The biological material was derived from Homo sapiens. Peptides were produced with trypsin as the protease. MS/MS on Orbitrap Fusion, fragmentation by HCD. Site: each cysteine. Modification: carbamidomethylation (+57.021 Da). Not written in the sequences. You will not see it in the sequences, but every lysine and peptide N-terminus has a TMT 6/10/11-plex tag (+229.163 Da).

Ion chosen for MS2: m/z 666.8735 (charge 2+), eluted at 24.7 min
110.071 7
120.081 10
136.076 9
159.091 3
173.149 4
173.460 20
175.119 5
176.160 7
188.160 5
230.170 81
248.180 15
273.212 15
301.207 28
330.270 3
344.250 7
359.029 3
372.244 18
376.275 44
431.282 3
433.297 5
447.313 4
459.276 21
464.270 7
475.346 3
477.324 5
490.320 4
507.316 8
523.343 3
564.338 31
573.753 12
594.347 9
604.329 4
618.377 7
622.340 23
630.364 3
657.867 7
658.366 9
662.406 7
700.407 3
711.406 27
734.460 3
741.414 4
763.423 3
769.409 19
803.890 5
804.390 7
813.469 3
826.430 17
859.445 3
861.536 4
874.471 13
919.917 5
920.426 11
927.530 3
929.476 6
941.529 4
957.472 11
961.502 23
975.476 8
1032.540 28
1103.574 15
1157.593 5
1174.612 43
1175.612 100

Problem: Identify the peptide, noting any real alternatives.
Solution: AASYFGMK - almost certain

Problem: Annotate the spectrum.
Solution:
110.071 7 unassigned
120.081 10 Imm-F
136.076 9 Imm-Y
159.091 3 unassigned
173.149 4 unassigned
173.460 20 unassigned
175.119 5 unassigned
176.160 7 unassigned
188.160 5 unassigned
230.170 81 tag ion
248.180 15 unassigned
273.212 15 a1+
301.207 28 b1+
330.270 3 unassigned
344.250 7 a2+
359.029 3 unassigned
372.244 18 b2+
376.275 44 y1+
431.282 3 a3+
433.297 5 unassigned
447.313 4 unassigned
459.276 21 b3+
464.270 7 unassigned
475.346 3 unassigned
477.324 5 unassigned
490.320 4 unassigned
507.316 8 y2+
523.343 3 unassigned
564.338 31 y3+
573.753 12 unassigned
594.347 9 a4+
604.329 4 b4-H2O+
618.377 7 unassigned
622.340 23 b4+
630.364 3 unassigned
657.867 7 prec-H2O++
658.366 9 prec-NH3++
662.406 7 unassigned
700.407 3 unassigned
711.406 27 y4+
734.460 3 unassigned
741.414 4 a5+
763.423 3 unassigned
769.409 19 b5+
803.890 5 unassigned
804.390 7 unassigned
813.469 3 unassigned
826.430 17 b6+
859.445 3 unassigned
861.536 4 unassigned
874.471 13 y5+
919.917 5 unassigned
920.426 11 unassigned
927.530 3 unassigned
929.476 6 a7+
941.529 4 unassigned
957.472 11 b7+
961.502 23 y6+
975.476 8 unassigned
1032.540 28 y7+
1103.574 15 unassigned
1157.593 5 unassigned
1174.612 43 unassigned
1175.612 100 unassigned

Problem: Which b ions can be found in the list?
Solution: b1, b2, b3, b4, b5, b6 and b7.